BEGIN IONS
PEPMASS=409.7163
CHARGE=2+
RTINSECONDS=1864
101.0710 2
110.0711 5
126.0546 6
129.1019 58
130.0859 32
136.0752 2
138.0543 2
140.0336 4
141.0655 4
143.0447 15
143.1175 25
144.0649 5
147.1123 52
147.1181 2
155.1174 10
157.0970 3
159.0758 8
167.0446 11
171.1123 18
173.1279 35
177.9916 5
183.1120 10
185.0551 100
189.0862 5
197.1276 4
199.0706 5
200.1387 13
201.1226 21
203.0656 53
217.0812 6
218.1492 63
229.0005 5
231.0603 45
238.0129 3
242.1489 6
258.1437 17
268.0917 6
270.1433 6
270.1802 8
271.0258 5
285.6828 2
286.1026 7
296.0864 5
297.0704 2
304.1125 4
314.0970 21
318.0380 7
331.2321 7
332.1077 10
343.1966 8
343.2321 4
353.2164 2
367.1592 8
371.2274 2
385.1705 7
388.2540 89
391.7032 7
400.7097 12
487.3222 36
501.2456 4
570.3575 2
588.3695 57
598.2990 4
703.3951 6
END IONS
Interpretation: DDTVGLAK
Assignment confidence: 99%
Mods: none | Elemental formula: C34H59N9O14 | Monoisotopic mass: 817.4181 Da | Cleavages seen: 7 of 7 | Order taken from the database: none
Annotation: y1 = 147.1123, y2 = 218.1492, y3 = 331.2321, y4 = 388.2540, y5 = 487.3222, y6 = 588.3695, y7 = 703.3951, b2 = 231.0603, b3 = 332.1077, y1-H2O = 129.1019, y1-NH3 = 130.0859, y2-H2O = 200.1387, y2-NH3 = 201.1226, y4-NH3 = 371.2274, y6-H2O = 570.3575, y6-H2O++ = 285.6828, y7-H2O++ = 343.1966, b3-H2O = 314.0970, a2 = 203.0656, a3 = 304.1125, precursor-H2O++ = 400.7097, int GL-CO = 143.1175, int VG = 157.0970, int GL = 171.1123, int DT-CO = 189.0862, int DT-H2O = 199.0706, int DT = 217.0812, int GLA = 242.1489, int TVG = 258.1437, int VGL = 270.1802

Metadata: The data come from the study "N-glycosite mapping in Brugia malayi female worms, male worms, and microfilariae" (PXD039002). The sample was obtained from Brugia malayi. Digest: trypsin. Which instrument and fragmentation? Q Exactive and HCD.